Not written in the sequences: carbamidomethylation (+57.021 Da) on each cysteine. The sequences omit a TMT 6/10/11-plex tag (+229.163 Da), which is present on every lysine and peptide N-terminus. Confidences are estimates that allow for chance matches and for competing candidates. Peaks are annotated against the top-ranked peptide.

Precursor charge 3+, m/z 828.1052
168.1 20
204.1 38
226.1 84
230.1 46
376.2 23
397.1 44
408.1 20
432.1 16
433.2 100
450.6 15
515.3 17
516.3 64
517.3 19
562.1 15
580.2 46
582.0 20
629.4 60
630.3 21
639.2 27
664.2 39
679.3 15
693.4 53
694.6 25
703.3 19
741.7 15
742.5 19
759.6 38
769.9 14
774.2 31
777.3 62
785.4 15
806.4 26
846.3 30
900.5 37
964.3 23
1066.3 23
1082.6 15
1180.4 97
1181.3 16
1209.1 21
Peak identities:
- y1 +K, 376.2
- y2 +G, 433.2
- y3 +M[Oxidation], 580.2
- y4 +L, 693.4
- y5 +L, 806.4
- y7 +SA, 964.3
- b1 +S[Phospho], 397.1
- b4 +PGL, 664.2
- b5 +L, 777.3
- b8 +SSD, 1066.3
- b9 +N, 1180.4
- b10^2 +P, 639.2
- b11^2 +Q, 703.3
- b12^2 +L, 759.6
- y3-H2O, 562.1
- b5-H3PO4, 679.3
- b6-H2O or b15-H3PO4^2, 846.3
- b9 isotope, 1181.3
Top candidate: S[Phospho]PGLLSSDNPQLSALLM[Oxidation]GK - 0.99
Calculated mass: 2481.2956 Da | Cleavages seen: 13 of 18 | Organism: Homo sapiens | Residues the ladder does not order: P2-L4, S6-D8, S13-A14

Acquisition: This sample is of Homo sapiens origin. Experimental condition: material: liver biopsy; clinical group: chronic hepatitis C virus infection; treatment: before and after direct-acting antiviral therapy mixed in TMT plex. MS used: Orbitrap Fusion. MS2 resolution: low (0.5 m/z tolerance).